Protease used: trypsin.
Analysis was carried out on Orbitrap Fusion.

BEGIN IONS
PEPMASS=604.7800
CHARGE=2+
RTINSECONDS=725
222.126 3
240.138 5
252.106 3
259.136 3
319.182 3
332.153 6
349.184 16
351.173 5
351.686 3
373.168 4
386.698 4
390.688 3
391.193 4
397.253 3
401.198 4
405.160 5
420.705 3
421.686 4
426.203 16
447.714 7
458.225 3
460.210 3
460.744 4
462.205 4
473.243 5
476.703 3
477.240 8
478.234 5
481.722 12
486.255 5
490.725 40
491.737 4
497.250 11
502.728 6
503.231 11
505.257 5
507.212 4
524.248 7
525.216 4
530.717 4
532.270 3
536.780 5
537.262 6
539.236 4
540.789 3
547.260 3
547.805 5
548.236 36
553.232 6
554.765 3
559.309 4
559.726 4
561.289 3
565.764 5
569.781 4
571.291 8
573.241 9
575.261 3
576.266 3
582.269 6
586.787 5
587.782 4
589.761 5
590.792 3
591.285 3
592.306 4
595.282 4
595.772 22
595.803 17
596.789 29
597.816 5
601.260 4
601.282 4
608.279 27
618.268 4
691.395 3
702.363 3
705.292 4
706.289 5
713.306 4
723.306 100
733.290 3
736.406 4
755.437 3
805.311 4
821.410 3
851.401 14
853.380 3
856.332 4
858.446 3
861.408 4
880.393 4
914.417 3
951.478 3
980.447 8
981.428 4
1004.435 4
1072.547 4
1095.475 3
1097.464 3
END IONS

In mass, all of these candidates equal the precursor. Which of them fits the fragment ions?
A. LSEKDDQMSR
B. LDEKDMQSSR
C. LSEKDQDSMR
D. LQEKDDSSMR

The answer is LDEKDMQSSR, option B.

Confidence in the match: secure, 99%
Labelled peaks: 349.184 -> y3; 477.240 -> y4; 608.279 -> y5; 723.306 -> y6; 851.401 -> y7; 426.203 -> y7++; 980.447 -> y8; 490.725 -> y8++; 1095.475 -> y9; 548.236 -> y9++; 486.255 -> b4; 601.282 -> b5; 332.153 -> y3-NH3; 460.210 -> y4-NH3; 705.292 -> y6-H2O; 706.289 -> y6-NH3; 481.722 -> y8-H2O++; 539.236 -> y9-H2O++; 421.686 -> b7-H2O++; 595.772 -> precursor-H2O++; 373.168 -> int. DEK